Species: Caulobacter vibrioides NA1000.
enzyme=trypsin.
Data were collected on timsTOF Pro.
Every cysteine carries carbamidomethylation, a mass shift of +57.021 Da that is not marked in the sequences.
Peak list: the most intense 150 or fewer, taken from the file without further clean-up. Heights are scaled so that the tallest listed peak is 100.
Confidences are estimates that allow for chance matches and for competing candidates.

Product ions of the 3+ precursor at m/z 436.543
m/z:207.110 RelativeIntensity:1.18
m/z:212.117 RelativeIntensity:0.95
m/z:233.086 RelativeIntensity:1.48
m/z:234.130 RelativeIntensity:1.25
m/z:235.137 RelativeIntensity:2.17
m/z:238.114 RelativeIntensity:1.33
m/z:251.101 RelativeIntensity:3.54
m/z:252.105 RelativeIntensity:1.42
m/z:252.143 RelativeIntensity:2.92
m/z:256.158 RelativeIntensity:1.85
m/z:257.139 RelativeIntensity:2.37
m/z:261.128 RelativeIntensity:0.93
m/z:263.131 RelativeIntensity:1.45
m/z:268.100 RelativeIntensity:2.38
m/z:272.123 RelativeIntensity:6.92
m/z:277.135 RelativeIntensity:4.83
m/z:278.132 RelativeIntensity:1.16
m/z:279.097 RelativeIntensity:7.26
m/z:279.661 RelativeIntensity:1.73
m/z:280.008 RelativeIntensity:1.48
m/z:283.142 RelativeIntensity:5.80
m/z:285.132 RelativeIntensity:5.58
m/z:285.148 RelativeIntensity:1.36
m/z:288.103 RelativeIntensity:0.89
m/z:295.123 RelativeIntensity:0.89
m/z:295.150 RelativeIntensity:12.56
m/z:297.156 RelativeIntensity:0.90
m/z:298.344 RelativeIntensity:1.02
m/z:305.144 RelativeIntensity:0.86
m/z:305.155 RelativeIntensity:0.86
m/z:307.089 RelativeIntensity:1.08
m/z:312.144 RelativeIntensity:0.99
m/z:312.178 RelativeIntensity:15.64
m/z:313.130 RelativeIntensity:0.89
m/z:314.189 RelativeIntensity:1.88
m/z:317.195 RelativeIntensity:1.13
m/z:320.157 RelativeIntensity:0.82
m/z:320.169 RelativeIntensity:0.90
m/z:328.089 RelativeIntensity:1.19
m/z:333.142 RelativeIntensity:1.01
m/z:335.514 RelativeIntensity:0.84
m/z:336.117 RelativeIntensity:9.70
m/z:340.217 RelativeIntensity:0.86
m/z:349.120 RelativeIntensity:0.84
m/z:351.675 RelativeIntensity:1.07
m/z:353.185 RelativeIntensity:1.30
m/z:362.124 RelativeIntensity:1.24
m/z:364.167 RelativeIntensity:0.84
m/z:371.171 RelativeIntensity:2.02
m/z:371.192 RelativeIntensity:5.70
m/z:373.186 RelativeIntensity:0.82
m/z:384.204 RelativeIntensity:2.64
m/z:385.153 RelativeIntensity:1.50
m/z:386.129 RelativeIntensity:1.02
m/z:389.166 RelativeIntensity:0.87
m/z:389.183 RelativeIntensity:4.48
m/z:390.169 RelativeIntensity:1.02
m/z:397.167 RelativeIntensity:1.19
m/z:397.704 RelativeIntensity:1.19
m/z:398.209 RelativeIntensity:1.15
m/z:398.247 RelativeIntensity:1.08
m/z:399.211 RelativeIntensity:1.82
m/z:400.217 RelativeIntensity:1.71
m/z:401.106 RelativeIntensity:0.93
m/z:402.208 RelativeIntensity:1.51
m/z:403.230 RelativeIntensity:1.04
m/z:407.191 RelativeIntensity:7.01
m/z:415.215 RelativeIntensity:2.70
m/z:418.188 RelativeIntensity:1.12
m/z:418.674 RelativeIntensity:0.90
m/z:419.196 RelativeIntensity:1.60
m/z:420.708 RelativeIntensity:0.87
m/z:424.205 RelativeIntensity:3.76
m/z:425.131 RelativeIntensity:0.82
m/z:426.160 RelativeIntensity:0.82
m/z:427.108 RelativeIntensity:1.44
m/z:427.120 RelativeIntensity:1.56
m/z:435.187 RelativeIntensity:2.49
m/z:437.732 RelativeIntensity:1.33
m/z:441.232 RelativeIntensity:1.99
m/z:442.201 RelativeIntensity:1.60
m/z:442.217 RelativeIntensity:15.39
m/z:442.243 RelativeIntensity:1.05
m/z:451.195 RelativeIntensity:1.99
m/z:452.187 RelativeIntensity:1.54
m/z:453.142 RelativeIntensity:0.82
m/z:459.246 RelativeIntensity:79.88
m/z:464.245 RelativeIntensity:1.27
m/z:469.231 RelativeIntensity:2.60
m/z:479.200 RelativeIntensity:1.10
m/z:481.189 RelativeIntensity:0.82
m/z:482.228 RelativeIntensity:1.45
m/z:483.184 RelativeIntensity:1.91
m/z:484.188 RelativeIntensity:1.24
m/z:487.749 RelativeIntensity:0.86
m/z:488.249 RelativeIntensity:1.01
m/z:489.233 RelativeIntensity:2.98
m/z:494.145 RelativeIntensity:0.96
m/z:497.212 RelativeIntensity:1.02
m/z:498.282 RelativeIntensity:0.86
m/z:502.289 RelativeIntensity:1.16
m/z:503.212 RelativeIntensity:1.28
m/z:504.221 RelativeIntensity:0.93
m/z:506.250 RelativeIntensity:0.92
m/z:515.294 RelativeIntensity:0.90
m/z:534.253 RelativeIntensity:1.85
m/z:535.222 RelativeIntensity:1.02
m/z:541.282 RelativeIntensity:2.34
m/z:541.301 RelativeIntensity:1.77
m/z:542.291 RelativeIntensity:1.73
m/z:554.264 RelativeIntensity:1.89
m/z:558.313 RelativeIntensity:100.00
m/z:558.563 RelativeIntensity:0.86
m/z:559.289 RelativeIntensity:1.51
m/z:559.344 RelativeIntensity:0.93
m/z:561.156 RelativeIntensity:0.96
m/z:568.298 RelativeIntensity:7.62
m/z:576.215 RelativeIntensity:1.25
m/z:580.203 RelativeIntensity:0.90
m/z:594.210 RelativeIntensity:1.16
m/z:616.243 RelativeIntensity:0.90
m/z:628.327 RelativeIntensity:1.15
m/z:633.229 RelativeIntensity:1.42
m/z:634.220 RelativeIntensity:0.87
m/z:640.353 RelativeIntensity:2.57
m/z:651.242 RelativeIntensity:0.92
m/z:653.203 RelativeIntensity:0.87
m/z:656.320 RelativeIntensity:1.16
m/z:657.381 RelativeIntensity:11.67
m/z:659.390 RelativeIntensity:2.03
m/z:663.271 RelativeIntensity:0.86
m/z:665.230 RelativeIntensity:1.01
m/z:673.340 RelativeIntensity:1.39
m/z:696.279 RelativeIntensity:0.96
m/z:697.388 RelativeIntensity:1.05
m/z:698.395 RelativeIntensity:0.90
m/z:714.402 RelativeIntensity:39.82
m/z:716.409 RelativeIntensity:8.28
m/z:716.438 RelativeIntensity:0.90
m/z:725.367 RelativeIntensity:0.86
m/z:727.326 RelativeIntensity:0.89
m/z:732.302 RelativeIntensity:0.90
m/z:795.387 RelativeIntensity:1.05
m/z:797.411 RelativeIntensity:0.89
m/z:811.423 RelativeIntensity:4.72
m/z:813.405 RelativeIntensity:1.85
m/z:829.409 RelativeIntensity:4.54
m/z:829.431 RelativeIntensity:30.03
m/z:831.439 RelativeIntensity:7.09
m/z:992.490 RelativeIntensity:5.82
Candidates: {"(pyro)-EGFYDGVVFHR": "moderate"}
Peak assignments:
| m/z | ion |
|---|---|
| 312.18 | y2 |
| 459.25 | y3 |
| 558.31 | y4 |
| 279.66 | y4(2+) |
| 657.38 | y5 |
| 714.40 | y6 |
| 829.43 | y7 |
| 415.22 | y7(2+) |
| 992.49 | y8 |
| 594.21 | b5 |
| 651.24 | b6 |
| 295.15 | y2-NH3 |
| 441.23 | y3-H2O |
| 442.22 | y3-NH3 |
| 541.28 | y4-NH3 |
| 640.35 | y5-NH3 |
| 811.42 | y7-H2O |
| 487.75 | y8-H2O(2+) |
| 576.22 | b5-H2O |
| 633.23 | b6-H2O |
| 732.30 | b7-H2O |
| 251.10 | internal YD-CO |
| 257.14 | internal FH-CO |
| 272.12 | internal DGV |
| 279.10 | internal YD |
| 285.13 | internal FH |
| 336.12 | internal YDG |
| 371.19 | internal DGVV |
| 384.20 | internal VFH |
| 403.23 | internal GVVF |
| 435.19 | internal YDGV |
| 483.18 | internal GFYD |
| 252.11 | internal YD-CO 13C |
| 484.19 | internal GFYD 13C |
| 488.25 | y8-H2O(2+) 13C |
| 542.29 | y4-NH3 13C |